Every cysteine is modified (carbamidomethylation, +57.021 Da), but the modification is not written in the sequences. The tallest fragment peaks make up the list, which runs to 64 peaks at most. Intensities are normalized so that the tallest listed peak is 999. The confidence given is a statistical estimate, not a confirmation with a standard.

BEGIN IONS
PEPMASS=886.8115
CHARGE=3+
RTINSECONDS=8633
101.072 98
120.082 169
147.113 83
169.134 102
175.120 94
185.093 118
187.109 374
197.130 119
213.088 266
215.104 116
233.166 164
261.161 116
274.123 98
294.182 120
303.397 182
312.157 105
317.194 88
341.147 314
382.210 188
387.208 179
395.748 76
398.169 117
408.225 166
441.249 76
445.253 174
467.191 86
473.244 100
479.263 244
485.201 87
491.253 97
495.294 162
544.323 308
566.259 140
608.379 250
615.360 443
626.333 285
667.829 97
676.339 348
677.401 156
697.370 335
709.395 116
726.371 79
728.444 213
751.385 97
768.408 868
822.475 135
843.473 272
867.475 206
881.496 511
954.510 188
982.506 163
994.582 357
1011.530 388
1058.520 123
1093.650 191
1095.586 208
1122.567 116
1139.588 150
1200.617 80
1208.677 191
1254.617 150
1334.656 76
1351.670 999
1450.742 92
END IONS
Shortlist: {"DVPVGQLLCIIVPDQGSVAAFANFK": "99%"}
PTMs: only the fixed ones
Theoretical neutral mass: 2657.3887 Da
Share of listed intensity explained: 67%
Protein's organism: Drosophila melanogaster
Neutral mass: 2657.413 Da
Stretches of unproven order: D1-V2, V4-L7
Peak annotations:
ion	m/z
imm. Q	101.07
imm. F	120.08
y1	147.11
VP-CO internal	169.13
PD-CO internal	185.09
a2	187.11
VP internal	197.13
PD internal	213.09
b2	215.10
LC internal	274.12
y2	294.18
b3	312.16
PDQ internal	341.15
PVGQ internal	382.21
LLC internal	387.21
PDQG internal	398.17
y3	408.23
y4	479.26
PDQGS internal	485.20
PVGQL internal	495.29
PVGQLL internal	608.38
y5	626.33
y13-NH3^2	667.83
y13^2	676.34
y6	697.37
b7	709.40
y7-NH3	751.39
y7	768.41
b8	822.48
y8	867.48
y9	954.51
b9	982.51
y10	1011.53
b10	1095.59
y11-NH3	1122.57
y11	1139.59
b11	1208.68
y12	1254.62
y13	1351.67
y14	1450.74
Likely also present: IFETINPTTAEVIAEIQCADKEDIDIAVQAAR (4+, m/z 886.96): y1 175.12, b2 261.16, y3 317.19, y4 445.25, b4 491.25, y5 544.32, y6 615.36, y7 728.44, y8 843.47

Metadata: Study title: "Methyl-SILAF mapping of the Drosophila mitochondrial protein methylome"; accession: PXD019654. The sample analysed here came from Drosophila melanogaster. Proteolysis: trypsin. Fragmentation = HCD.